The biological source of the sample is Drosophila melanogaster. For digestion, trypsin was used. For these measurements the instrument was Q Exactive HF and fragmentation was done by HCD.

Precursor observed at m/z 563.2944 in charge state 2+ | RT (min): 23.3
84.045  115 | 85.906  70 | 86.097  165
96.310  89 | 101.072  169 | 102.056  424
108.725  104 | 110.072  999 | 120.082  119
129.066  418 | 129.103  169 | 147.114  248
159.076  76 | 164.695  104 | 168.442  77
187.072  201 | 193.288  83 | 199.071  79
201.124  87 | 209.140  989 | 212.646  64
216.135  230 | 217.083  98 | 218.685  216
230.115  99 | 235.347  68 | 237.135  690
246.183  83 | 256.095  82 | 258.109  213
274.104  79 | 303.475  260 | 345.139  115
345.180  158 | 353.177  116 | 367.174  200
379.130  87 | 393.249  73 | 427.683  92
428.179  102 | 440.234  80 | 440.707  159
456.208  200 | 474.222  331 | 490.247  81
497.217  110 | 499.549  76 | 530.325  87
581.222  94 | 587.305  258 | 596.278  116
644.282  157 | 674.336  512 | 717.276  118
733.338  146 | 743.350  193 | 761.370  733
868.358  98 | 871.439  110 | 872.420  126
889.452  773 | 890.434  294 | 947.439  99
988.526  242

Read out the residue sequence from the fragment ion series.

Charge 2+ and m/z 563.2944 put the neutral mass of the precursor at 1124.574 Da.

With water plus a proton (19.018) as the starting point, the y ladder from the C-terminus reads:
y1 147.114: +128.096 = K
y2 246.183: +99.069 = V
y3 393.249: +147.066 = F
y 889.452: +496.203 = a gap of unknown composition
y 988.526: +99.074 = V
Delta mass, final y ion to intact peptide (MH+): 137.06 = H

Start at 1.007 (a proton) and follow the b series from the N-terminus:
b2 237.135: +236.128 = a gap consistent with H + V
b 596.278: +359.143 = a gap of unknown composition
b 733.338: +137.060 = H
Difference between MH+ less water and the last b ion: 374.23 = a gap of unknown composition

Reading, N- to C-terminus: HV[359.143 Da]HFVK (unresolved stretches are given as masses).

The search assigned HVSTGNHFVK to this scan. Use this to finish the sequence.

359.143: STGN, 359.144 by calculation
The whole peptide comes to 1124.573 Da, against 1124.574 measured.

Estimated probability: 99%
Fragment ions: 110.072 = immonium H, 209.140 = a2, 889.452 = y8, 237.135 = b2, 147.114 = y1, 988.526 = y9, 367.174 = b7++, 129.103 = y1-H2O, 440.707 = b8++, 345.180 = int. VSTG, 733.338 = b7, 872.420 = y8-NH3, 120.082 = immonium F, 596.278 = b6, 871.439 = y8-H2O, 246.183 = y2, 490.247 = b9++, 393.249 = y3